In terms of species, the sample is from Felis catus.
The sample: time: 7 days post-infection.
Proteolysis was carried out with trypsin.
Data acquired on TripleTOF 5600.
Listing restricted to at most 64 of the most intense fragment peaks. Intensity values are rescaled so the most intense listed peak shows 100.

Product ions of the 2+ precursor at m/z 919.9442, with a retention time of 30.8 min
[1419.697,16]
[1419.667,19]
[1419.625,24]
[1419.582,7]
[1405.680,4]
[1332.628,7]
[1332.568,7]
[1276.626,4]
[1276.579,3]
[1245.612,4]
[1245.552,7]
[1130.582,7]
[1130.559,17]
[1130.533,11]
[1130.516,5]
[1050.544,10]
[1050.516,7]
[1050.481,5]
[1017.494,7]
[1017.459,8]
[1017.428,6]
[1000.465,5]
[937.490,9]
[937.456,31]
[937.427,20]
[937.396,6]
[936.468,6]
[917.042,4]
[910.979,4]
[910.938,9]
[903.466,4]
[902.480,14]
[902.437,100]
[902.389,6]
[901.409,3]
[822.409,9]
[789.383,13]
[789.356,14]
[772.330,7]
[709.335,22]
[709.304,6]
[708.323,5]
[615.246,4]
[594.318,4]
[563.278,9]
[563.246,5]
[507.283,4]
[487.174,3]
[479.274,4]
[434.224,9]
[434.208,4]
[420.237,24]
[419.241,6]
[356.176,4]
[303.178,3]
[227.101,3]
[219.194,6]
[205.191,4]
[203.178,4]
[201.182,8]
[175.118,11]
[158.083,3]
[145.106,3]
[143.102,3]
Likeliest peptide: (+304.21)-DSSDIDLPEEMQR (near certain)
Modified residues: an iTRAQ 8-plex tag on the N-terminus; Calculated monoisotopic mass: 1837.8671 Da; Backbone bonds with an ion: 10 of 12
Peak labels: y7 = 902.437; b6 = 937.456; y12 = 1419.625; b1 = 420.237; b4 = 709.335; y9 = 1130.559; y6 = 789.356; y1 = 175.118; p-18(2+) = 910.938; b5 = 822.409; y3 = 434.224; y8 = 1017.459; b7 = 1050.516; y11 = 1332.628; y6-17 = 772.330; int PEEMQ = 615.246; b10 = 1405.680; a2 = 479.274; b9 = 1276.626; int PE = 227.101; y2 = 303.178